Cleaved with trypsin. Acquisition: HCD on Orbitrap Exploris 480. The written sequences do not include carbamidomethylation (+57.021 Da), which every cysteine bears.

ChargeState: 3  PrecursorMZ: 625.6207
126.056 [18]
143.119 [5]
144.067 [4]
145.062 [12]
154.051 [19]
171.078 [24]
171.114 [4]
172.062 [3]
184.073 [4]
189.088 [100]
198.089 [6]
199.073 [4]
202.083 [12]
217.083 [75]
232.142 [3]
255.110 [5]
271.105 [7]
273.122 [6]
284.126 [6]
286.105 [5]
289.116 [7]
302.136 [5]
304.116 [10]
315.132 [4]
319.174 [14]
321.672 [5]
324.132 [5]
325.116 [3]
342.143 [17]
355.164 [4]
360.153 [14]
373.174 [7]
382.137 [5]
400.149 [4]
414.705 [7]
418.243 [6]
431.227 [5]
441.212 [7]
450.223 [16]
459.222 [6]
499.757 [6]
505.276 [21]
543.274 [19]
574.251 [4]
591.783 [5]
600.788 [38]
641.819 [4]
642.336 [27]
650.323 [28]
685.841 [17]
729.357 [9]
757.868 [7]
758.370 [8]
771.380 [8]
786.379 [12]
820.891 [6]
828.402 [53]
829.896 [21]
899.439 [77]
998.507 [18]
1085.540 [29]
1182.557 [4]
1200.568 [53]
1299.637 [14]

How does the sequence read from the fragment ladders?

The precursor at m/z 625.6207 with charge 3+ has a neutral mass of 1873.840 Da.

Starting from water plus a proton (19.018), the y series reads from the C-terminus:
y2 232.142: +213.124 = a gap that fits G + R, or N + V (order open)
y3 319.174: +87.032 = S
y4 418.243: +99.069 = V
y5 505.276: +87.033 = S
y6 642.336: +137.060 = H
y7 771.380: +129.044 = E
y8 828.402: +57.022 = G
y9 899.439: +71.037 = A
y10 998.507: +99.068 = V
y11 1085.540: +87.033 = S
y12 1200.568: +115.028 = D
y13 1299.637: +99.069 = V
From the last y ion to the whole peptide (MH+): 575.21 = residues left unassigned

b series, N-terminal end first, starting from the mass of a proton (1.007):
b2 217.083: +216.076 = a gap that fits D + T, or E + S (order open)
b3 304.116: +87.033 = S

The complement of y 1299.637 lies 272.10 from b 304.116: residues left unassigned

What the steps support is {216.076}S{272.10}VDSVAGEHSVS{213.124}; they leave the rest open.

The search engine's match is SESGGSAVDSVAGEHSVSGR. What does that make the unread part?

- SE: calculated 216.075, observed 216.076
- GGSA: calculated 272.112, observed 272.10
- GR: calculated 213.123, observed 213.124
Its calculated mass is 1873.840 Da, and the precursor gives 1873.840.

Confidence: 0.99
Peak identities: a2 (189.09), y9 (899.44), b2 (217.08), y12 (1200.57), y8 (828.40), y12^2 (600.79), y11 (1085.54), y13^2 (650.32), y6 (642.34), y5 (505.28), y18^2 (829.90), y11^2 (543.27), y10 (998.51), y14^2 (685.84), y9^2 (450.22), y3 (319.17), y13 (1299.64), y17^2 (786.38), int. SGG (202.08), int. SG (145.06), b3 (304.12), y15^2 (729.36), y7 (771.38), y16^2 13C (758.37), y16^2 (757.87), int. SAVD (373.17), y8^2 (414.71), int. SGGS (289.12), y10^2 (499.76), int. VDS-18 (284.13), y18-18^2 (820.89), int. GGSA (273.12), y4 (418.24), int. VDS (302.14), int. AV-28 (143.12), y12-18^2 (591.78), int. GEH (324.13), b3-18 (286.11), y6^2 (321.67), y12-18 (1182.56), b2-18 (199.07), int. SGG-18 (184.07), int. AV (171.11), b5-18 (400.15), y2 (232.14)